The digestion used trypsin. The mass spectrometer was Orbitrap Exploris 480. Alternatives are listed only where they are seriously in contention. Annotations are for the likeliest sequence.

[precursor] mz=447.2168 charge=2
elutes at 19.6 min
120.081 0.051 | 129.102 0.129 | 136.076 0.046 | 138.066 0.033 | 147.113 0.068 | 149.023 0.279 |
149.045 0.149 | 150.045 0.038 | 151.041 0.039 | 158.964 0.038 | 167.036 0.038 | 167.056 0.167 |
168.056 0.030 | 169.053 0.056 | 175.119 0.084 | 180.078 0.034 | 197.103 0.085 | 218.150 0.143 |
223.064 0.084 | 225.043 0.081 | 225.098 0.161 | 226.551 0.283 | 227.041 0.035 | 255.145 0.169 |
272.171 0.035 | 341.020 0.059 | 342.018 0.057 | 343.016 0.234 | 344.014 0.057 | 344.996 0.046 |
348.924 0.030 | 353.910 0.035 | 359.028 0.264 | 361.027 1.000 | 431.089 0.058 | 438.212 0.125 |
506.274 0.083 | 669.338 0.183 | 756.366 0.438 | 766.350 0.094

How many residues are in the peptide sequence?
7 amino acid residues.

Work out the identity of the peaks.
175.119 [y1]; 272.171 [y2]; 506.274 [y4]; 669.338 [y5]; 756.366 [y6]; 225.098 [b2]; 255.145 [y2-NH3]; 197.103 [a2]; 438.212 [p-H2O^2]; 120.081 [imm F]; 136.076 [imm Y]

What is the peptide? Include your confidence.
HSYSFPR
Estimated probability: 99%
Could also be: -

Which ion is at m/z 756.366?
Ion y6 is the peak at m/z 756.366: the last 6 residues (SYSFPR), charge 1+.

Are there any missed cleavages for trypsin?
None were missed.

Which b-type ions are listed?
b2.